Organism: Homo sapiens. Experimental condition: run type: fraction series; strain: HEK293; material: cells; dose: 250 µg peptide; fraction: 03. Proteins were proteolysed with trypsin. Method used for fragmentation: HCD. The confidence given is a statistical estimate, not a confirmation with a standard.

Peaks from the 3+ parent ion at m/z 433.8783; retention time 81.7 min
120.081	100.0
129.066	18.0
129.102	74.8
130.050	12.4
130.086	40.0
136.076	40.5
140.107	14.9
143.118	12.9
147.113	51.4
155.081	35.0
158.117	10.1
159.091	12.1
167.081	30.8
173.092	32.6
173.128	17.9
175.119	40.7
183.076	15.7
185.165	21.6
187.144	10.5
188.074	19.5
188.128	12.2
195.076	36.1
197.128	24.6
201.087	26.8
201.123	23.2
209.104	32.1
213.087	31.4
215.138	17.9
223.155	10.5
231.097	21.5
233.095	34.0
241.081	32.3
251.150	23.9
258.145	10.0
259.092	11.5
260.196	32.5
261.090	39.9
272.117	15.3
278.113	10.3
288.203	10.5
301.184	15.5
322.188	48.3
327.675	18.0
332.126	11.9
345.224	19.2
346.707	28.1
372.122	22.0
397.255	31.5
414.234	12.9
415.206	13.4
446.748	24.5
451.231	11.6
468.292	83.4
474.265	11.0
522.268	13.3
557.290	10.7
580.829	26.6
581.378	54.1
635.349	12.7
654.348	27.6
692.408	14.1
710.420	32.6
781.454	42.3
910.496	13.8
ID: EQ(deam)MEAEIAHLK (confidence 99%)
Molecular formula: C55H90N14O20S | Explained intensity: 41% | Cleavages seen: 9 of 10
Identified fragments: 129.102 y1-H2O, 130.086 y1-NH3, 147.113 y1, 231.097 a2, 241.081 b2-H2O, 259.092 b2, 260.196 y2, 322.188 internal IAH, 332.126 internal MEA, 346.707 y6-H2O++, 372.122 b3-H2O, 397.255 y3, 446.748 y8-H2O++, 451.231 internal EIAH, 468.292 y4, 581.378 y5, 692.408 y6-H2O, 710.420 y6, 781.454 y7, 910.496 y8